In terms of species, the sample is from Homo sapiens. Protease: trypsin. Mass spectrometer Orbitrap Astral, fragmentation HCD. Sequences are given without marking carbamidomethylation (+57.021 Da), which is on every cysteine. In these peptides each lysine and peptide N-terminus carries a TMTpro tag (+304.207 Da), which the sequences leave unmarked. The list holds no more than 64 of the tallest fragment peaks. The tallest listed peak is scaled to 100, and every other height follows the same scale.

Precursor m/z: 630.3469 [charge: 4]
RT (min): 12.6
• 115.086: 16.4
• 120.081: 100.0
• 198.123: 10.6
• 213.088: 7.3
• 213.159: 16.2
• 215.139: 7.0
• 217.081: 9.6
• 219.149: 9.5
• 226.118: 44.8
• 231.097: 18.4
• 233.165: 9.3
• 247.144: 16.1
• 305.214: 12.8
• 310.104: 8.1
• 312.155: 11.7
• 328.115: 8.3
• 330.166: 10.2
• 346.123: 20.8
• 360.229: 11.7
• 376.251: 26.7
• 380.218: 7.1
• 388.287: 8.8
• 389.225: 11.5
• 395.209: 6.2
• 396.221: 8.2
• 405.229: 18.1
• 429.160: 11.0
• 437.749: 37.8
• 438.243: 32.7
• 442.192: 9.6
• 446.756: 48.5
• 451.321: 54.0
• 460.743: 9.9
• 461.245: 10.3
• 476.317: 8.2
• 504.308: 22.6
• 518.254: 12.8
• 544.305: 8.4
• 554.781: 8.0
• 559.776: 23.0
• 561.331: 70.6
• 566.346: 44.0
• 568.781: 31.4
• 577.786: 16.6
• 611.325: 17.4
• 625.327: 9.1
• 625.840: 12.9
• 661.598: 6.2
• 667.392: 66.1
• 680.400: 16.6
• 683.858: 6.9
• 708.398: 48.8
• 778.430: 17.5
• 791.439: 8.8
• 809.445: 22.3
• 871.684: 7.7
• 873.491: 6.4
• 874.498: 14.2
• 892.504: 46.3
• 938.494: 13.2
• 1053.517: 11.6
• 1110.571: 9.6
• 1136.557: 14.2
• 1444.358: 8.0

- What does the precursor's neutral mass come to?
  2517.358 Da, the result of (m/z minus 1.00728) times 4.

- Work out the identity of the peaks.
  451.32 is y1 +K, 566.35 is y2 +D, 667.39 is y3 +T, 892.50 is y5 +PQ, 446.76 is y5(2+), 376.25 is b1 +A, 504.31 is b2 +Q, 561.33 is b3 +G, 708.40 is b4 +F, 809.45 is b5 +T, 938.49 is b6 +E, 1053.52 is b7 +D, 778.43 is y4-NH3, 389.23 is y4-H2O(2+), 874.50 is y5-H2O, 437.75 is y5-H2O(2+), 438.24 is y5-NH3(2+), 544.31 is b3-NH3, 791.44 is b5-H2O, 1136.56 is b8-H2O, 476.32 is a2, 680.40 is a4, 625.84 is precursor-H2O(4+), 198.12 is int PQ-CO, 213.09 is int TE-H2O, 213.16 is int IV, 215.14 is int TI, 217.08 is int DT, 219.15 is int VF-CO, 226.12 is int PQ, 231.10 is int TE, 247.14 is int VF, 312.16 is int DTI-H2O, 328.12 is int TED-H2O, 330.17 is int DTI, 346.12 is int TED, 360.23 is int IVF, 442.19 is int PQTD, 120.08 is imm F, 305.21 is cleaved tag

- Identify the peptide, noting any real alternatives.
    AQGFTEDTIVFLPQTDK: 0.99